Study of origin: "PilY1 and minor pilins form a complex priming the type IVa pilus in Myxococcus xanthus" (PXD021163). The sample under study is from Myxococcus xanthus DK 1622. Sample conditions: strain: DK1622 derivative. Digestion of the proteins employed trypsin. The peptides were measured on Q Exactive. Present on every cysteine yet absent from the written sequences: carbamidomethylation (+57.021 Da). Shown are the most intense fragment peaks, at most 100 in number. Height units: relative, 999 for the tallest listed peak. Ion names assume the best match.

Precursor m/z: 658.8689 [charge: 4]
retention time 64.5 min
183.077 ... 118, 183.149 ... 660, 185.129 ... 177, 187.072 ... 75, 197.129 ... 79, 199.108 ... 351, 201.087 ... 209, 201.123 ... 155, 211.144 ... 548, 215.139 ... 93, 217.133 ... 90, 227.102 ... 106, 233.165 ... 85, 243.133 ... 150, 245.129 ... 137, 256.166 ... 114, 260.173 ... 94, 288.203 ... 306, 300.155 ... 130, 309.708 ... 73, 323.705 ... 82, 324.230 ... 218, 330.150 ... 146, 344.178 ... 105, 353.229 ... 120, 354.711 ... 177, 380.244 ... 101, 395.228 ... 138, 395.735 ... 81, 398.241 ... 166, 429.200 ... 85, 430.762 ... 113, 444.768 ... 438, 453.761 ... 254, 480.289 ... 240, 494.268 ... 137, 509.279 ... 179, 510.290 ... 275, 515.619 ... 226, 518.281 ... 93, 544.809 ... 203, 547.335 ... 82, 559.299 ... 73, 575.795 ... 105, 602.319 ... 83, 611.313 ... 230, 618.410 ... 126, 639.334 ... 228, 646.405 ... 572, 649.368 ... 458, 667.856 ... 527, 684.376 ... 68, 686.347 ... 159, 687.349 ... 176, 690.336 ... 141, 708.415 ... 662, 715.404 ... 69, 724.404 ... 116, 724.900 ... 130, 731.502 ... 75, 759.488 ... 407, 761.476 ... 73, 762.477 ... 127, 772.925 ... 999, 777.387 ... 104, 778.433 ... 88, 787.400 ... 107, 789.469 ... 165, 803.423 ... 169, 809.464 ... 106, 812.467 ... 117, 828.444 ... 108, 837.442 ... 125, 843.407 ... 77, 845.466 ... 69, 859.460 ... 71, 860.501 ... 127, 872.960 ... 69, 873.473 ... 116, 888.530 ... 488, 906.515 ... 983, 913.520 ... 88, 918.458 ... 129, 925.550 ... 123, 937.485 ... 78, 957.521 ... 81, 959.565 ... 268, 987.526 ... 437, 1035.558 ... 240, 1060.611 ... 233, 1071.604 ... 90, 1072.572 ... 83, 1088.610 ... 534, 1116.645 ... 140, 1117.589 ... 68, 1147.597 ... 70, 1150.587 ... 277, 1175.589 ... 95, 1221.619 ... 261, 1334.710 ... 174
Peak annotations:
398.241 → y4
708.415 → y7 +PGR
354.711 → y7 2+
809.464 → y8 +T
906.515 → y9 +P
453.761 → y9 2+
1035.558 → y10 +E
518.281 → y10 2+
1150.587 → y11 +D
575.795 → y11 2+
1221.619 → y12 +A
611.313 → y12 2+
1334.710 → y13 +L
667.856 → y13 2+
724.404 → y14 2+ +I
772.925 → y15 2+ +P
515.619 → y15 3+
837.442 → y16 2+ +E
872.960 → y17 2+ +A
937.485 → y18 2+ +E
197.129 → b2 +VP
353.229 → b3 +R
547.335 → b5 +PP
646.405 → b6 +V
323.705 → b6 2+
759.488 → b7 +L
380.244 → b7 2+
888.530 → b8 +E
444.768 → b8 2+
959.565 → b9 +A
480.289 → b9 2+
1088.610 → b10 +E
544.809 → b10 2+
509.279 → y10-H2O 2+
828.444 → y16-H2O 2+
217.133 → b4-NH3 2+
618.410 → a6
1060.611 → a10
183.077 → internal-EA-H2O
183.149 → internal-PI-CO
185.129 → internal-LA
187.072 → internal-AD
199.108 → internal-PT
201.087 → internal-EA
211.144 → internal-PI
215.139 → internal-LE-CO
227.102 → internal-EP
243.133 → internal-LE
300.155 → internal-LAD
324.230 → internal-PIL
429.200 → internal-LADE
510.290 → internal-PVLEA
639.334 → internal-PVLEAE
724.900 → y14 2+ iso1
Candidate peptides: {"VPRPPVLEAEPILADEPTPGRPGPK": "confident"}
Mass error: +3.1 ppm
Bond coverage: 17 of 24
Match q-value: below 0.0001
Protein's organism: Myxococcus xanthus